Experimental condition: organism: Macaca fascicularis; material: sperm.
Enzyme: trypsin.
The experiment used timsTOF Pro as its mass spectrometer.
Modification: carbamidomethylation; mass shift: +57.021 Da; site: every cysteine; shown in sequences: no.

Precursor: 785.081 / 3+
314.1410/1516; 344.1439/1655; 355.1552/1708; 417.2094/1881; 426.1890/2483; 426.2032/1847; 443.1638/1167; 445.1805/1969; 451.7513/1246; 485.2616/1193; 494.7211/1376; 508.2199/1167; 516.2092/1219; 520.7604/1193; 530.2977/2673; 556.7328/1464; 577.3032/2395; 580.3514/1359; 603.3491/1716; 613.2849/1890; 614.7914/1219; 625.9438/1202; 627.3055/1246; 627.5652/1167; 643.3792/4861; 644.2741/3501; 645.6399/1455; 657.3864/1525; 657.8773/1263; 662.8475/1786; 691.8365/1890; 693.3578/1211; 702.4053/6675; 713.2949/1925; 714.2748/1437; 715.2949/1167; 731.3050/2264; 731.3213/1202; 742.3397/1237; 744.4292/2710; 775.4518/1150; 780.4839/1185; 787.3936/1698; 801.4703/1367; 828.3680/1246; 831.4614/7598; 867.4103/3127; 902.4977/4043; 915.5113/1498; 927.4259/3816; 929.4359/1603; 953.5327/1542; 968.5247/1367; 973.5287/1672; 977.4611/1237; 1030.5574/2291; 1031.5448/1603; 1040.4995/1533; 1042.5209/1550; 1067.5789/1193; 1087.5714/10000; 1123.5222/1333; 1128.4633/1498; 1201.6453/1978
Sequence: NAQMAQSPVLLLGGAASTLLQNR - very strong, 99%
Mods: none | Calculated mass: 2352.2584 Da | Share of listed intensity explained: 45% | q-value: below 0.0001 | Measured neutral mass: 2352.221 Da | Residues the ladder does not order: N1-Q3, Q21-R23
What each peak is: 417.2094 [y3+], 530.2977 [y4+], 643.3792 [y5+], 744.4292 [y6+], 831.4614 [y7+], 902.4977 [y8+], 451.7513 [y8++], 973.5287 [y9+], 1030.5574 [y10+], 1087.5714 [y11+], 314.1410 [b3+], 445.1805 [b4+], 516.2092 [b5+], 644.2741 [b6+], 731.3050 [b7+], 828.3680 [b8+], 927.4259 [b9+], 1040.4995 [b10+], 713.2949 [b7-H2O+], 714.2748 [b7-NH3+]